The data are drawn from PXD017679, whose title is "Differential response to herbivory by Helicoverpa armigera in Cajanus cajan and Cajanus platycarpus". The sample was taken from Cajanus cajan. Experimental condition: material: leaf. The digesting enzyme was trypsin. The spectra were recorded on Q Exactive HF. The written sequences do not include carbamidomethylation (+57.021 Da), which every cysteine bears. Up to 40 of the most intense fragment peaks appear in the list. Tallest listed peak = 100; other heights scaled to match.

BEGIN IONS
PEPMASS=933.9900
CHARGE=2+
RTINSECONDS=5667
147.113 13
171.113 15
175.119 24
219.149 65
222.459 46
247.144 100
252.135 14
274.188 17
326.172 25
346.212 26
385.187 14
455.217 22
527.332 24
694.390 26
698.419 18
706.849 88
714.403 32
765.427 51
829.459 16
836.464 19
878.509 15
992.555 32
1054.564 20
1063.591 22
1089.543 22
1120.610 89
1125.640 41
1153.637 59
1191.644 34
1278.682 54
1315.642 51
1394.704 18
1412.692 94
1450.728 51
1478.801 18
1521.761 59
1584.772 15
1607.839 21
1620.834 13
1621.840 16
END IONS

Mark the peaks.
175.119 → y1
274.188 → y2
694.390 → y6
765.427 → y7
878.509 → y8
992.555 → y9
1063.591 → y10
1120.610 → y11
1191.644 → y12
1278.682 → y13
1450.728 → y15
1521.761 → y16
1620.834 → y17
247.144 → b2
346.212 → b3
219.149 → a2
171.113 → int(VA)
1621.840 → y17 isotope

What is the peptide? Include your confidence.
VFVAGDSAGANIASYLGVR, 0.99
Probably co-isolated: WPTAPPEMEMPVVEVR/2 at m/z 934.46, with b3 385.187, y6 698.419, y7 829.459, y9 1089.543, y11 1315.642, y12 1412.692, y14 1584.772